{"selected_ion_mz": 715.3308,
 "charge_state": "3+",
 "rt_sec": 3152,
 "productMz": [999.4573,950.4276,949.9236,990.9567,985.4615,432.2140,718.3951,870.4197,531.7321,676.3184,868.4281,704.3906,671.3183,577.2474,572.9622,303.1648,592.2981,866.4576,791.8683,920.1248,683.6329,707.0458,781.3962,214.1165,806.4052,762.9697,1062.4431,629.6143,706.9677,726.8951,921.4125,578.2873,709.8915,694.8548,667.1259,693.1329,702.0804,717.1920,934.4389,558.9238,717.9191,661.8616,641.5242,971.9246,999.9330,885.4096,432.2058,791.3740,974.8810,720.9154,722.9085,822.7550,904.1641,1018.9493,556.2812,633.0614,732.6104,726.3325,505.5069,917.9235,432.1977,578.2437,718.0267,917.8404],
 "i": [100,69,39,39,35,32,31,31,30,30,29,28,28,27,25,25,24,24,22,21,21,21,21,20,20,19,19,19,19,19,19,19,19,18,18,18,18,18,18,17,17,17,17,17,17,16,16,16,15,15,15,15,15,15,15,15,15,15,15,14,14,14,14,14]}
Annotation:
* 999.4573 = b17++
* 950.4276 = b16++ isotope
* 949.9236 = b16++
* 990.9567 = b17-NH3++
* 531.7321 = b9++
* 671.3183 = b6
* 303.1648 = y3
* 1062.4431 = b9
* 921.4125 = b15++
* 432.2058 = y4
* 791.3740 = b13++
* 556.2812 = b5
Suggested sequence: NDGRIDFDEFLKMMEGVQ
Match probability: 0.90
Calculated mass: 2142.9714 Da; Precursor mass error: -0.4 ppm; Matched intensity: 29%; Bonds covered: 8 of 17; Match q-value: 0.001; Taxon: Mus musculus; Order not fixed by the main ion series: N1-I5, F7-E9, F10-M13

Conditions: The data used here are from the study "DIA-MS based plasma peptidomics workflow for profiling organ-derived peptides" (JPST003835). Sampled organism(s): Mus musculus. Sample conditions: material: muscle; extract: endogenous peptide extract. Digestion enzyme: none used. MS/MS acquired on timsTOF HT.